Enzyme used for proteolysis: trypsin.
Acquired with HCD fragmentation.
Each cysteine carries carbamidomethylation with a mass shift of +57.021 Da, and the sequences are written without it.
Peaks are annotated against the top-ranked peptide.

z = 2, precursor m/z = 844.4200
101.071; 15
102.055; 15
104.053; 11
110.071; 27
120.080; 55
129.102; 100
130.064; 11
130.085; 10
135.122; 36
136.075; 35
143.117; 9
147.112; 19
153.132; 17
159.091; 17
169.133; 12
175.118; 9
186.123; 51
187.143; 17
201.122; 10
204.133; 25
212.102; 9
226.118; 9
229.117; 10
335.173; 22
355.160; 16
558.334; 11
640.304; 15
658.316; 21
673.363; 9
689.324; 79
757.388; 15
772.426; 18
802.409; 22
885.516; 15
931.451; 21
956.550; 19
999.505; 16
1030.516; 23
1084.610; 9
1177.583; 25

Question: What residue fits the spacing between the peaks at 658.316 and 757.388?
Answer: The gap equals 99.072 and corresponds to valine (V), which has a residue mass of 99.068.

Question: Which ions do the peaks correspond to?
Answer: y1 at 147.112, y2 at 204.133, y3 at 335.173, y7 at 689.324, y8 at 802.409, y9 at 931.451, y10 at 1030.516, y11 at 1177.583, b6 at 658.316, b7 at 757.388, b9 at 999.505, y1-18 at 129.102, y1-17 at 130.085, y2-18 at 186.123, b6-18 at 640.304, int. VE-28 at 201.122, int. PGA at 226.118, int. VE at 229.117, int. PGAE at 355.160, Q immonium at 101.071, E immonium at 102.055, M immonium at 104.053, F immonium at 120.080

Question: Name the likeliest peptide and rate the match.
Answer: [Gln->pyro-Glu]-QDVGKFVELPGAEMGK
Conf.: confident

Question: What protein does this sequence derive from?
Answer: Bifunctional glutamate/proline--tRNA ligase (EPRS1, P07814), residues 182 to 197.

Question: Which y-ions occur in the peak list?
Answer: y1, y2, y3, y7, y8, y9, y10 and y11.

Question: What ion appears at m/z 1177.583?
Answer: m/z 1177.583 corresponds to y11, i.e. the last 11 residues (FVELPGAEMGK), charge 1+.